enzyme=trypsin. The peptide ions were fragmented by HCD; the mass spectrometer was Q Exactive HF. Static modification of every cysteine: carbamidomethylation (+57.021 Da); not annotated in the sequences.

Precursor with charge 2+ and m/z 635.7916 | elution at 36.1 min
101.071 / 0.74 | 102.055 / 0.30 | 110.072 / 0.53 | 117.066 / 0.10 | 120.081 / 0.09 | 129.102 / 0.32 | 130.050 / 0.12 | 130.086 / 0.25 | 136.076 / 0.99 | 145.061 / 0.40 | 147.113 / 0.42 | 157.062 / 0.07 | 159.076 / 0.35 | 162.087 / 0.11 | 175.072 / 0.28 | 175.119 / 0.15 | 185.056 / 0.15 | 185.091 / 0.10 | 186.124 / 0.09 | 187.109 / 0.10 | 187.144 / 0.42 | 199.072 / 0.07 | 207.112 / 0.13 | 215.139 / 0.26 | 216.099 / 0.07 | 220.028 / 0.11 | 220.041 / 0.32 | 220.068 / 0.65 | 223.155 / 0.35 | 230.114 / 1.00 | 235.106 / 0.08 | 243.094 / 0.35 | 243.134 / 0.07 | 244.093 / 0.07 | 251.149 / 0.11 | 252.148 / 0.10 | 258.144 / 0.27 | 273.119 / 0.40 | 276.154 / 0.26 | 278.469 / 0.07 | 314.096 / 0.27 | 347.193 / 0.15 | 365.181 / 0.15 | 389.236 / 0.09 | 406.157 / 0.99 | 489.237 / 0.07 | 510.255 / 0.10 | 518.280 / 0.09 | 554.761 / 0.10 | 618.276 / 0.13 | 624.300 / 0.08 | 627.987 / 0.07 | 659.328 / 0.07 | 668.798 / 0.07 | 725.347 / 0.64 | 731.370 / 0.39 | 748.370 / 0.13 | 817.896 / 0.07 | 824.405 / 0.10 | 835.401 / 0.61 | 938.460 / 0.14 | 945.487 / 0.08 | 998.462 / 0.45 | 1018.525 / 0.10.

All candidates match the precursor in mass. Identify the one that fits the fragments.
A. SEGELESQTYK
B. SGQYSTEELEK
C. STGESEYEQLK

B, peptide SGQYSTEELEK. Counting the matched b and y ions gives 1 for A, 9 for B and 1 for C.

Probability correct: 99%
Marked peaks: 147.113 [y1 +K], 276.154 [y2 +E], 389.236 [y3 +L], 518.280 [y4 +E], 748.370 [y6 +TE], 835.401 [y7 +S], 998.462 [y8 +Y], 145.061 [b2 +SG], 273.119 [b3 +Q], 129.102 [y1-H2O], 130.086 [y1-NH3], 258.144 [y2-H2O], 554.761 [y9-H2O^2+], 117.066 [a2], 101.071 [imm(Q)], 102.055 [imm(E)], 136.076 [imm(Y)]